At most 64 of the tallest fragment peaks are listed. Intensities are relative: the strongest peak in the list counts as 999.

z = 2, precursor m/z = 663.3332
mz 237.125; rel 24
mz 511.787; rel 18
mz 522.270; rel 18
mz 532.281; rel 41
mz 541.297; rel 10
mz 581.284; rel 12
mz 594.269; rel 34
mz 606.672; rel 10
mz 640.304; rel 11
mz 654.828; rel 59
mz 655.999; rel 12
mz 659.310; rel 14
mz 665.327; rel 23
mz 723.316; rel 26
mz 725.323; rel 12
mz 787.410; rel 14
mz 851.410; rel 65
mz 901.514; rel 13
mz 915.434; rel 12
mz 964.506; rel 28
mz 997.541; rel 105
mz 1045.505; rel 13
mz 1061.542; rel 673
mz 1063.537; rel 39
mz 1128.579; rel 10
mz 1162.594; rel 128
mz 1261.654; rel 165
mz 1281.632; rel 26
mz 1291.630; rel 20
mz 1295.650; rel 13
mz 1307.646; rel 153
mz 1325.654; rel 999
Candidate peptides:
1) YTPLKENWM(+15.99)K | 99%
Modified residues: oxidation on M9; Monoisotopic mass: 1324.6486 Da; Intensity explained: 74%; Bond coverage: 6 of 9; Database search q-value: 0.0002; Observed mass: 1324.652 Da; Order taken from the database: N7-K10
Interpreted peaks:
- 1325.654: p
- 1061.542: y8
- 1162.594: y9
- 851.410: y6
- 654.828: p-NH3²⁺
- 594.269: y4
- 964.506: y7
- 723.316: y5
- 237.125: a2
- 522.270: y8-H2O²⁺
- 787.410: y6-CH4SO
- 581.284: b9-H2O²⁺

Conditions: Species in the dataset: Caenorhabditis elegans and Homo sapiens. Sample details: strain: Flp-In T-REx 293 (HEK293-derived). Protease used: trypsin. Which instrument? timsTOF Pro.